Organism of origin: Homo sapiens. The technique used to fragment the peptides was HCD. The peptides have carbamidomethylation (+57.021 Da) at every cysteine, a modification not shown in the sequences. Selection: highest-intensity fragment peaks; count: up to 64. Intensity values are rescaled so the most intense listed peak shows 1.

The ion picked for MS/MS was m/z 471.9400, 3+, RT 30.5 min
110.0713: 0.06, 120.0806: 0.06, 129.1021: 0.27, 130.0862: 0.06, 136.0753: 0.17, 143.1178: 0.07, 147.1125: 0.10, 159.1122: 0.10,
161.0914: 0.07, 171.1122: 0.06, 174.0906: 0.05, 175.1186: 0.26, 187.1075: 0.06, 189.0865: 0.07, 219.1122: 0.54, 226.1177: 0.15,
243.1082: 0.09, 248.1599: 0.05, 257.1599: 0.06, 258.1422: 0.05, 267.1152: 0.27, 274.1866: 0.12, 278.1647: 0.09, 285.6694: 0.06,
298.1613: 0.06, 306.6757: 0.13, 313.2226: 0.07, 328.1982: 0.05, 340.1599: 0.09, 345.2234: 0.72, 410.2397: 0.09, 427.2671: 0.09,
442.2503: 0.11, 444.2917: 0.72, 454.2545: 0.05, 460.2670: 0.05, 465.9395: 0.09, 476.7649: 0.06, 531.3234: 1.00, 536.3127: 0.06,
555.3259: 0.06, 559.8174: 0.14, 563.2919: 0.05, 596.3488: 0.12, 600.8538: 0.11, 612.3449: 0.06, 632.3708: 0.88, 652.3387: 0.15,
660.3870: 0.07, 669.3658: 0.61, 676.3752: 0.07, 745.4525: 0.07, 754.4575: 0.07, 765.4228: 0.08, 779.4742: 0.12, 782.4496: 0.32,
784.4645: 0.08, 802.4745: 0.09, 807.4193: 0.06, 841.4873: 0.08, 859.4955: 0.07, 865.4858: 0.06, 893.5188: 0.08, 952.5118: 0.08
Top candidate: KAINQGGLTSVAVR
Confidence: probable
Modifications: none
Monoisotopic mass: 1412.8100 Da
Mass error: -8.3 ppm
Share of listed intensity explained: 71%
Source protein: Proteasome subunit alpha type-6 (PSMA6, P60900)
Protein's organism: Homo sapiens
Ions assigned:
int. GL-CO 143.1178
int. SV-CO 159.1122
int. TS-CO 161.0914
int. GL 171.1122
y1 175.1186
int. SV 187.1075
int. TS 189.0865
int. NQ 243.1082
y2-NH3 257.1599
int. SVA 258.1422
y2 274.1866
b5++ 278.1647
b6-NH3++ 298.1613
b6++ 306.6757
b3 313.2226
y3-NH3 328.1982
y3 345.2234
b4-NH3 410.2397
b4 427.2671
b9++ 442.2503
y4 444.2917
precursor-H2O+++ 465.9395
b10-H2O++ 476.7649
y5 531.3234
b5 555.3259
b6 612.3449
y6 632.3708
b7-NH3 652.3387
b7 669.3658
y7 745.4525
a8 754.4575
b8-NH3 765.4228
b8 782.4496
y8-H2O 784.4645
y8 802.4745
y9-H2O 841.4873
y9 859.4955
b9-H2O 865.4858
b10-H2O 952.5118